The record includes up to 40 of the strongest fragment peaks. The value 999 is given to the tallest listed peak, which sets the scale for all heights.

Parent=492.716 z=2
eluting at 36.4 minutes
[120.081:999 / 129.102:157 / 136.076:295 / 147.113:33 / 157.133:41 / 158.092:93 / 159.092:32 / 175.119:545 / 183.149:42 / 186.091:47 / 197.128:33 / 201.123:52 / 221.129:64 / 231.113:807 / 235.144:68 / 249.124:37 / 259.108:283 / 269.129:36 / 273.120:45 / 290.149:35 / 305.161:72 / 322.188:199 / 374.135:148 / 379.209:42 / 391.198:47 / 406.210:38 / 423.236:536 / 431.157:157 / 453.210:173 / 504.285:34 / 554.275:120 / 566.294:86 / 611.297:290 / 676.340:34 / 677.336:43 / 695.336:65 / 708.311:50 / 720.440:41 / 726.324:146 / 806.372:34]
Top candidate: [Gln->pyro-Glu]-QFDGMTFR
Match confidence: secure
Next best: none close
Formula: C44H61N11O13S; Calculated mass: 983.4171 Da; Explained intensity: 76%; Precursor neutral mass: 983.417 Da; Order not fixed by the main ion series: Q1-F2
Peak annotations:
[120.081:999 [Imm-F] / 129.102:157 [?] / 136.076:295 [?] / 147.113:33 [?] / 157.133:41 [?] / 158.092:93 [y1-NH3] / 159.092:32 [?] / 175.119:545 [y1] / 183.149:42 [?] / 186.091:47 [?] / 197.128:33 [?] / 201.123:52 [?] / 221.129:64 [internal-TF-CO] / 231.113:807 [a2] / 235.144:68 [?] / 249.124:37 [internal-TF] / 259.108:283 [b2] / 269.129:36 [y4-NH3^2+] / 273.120:45 [?] / 290.149:35 [?] / 305.161:72 [y2-NH3] / 322.188:199 [y2] / 374.135:148 [b3] / 379.209:42 [?] / 391.198:47 [?] / 406.210:38 [y3-NH3] / 423.236:536 [y3] / 431.157:157 [b4] / 453.210:173 [?] / 504.285:34 [?] / 554.275:120 [y4] / 566.294:86 [?] / 611.297:290 [y5] / 676.340:34 [?] / 677.336:43 [?] / 695.336:65 [?] / 708.311:50 [y6-H2O] / 720.440:41 [?] / 726.324:146 [y6] / 806.372:34 [?]]

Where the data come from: Proteins were digested with trypsin. For these measurements the instrument was Q Exactive HF and fragmentation was done by HCD.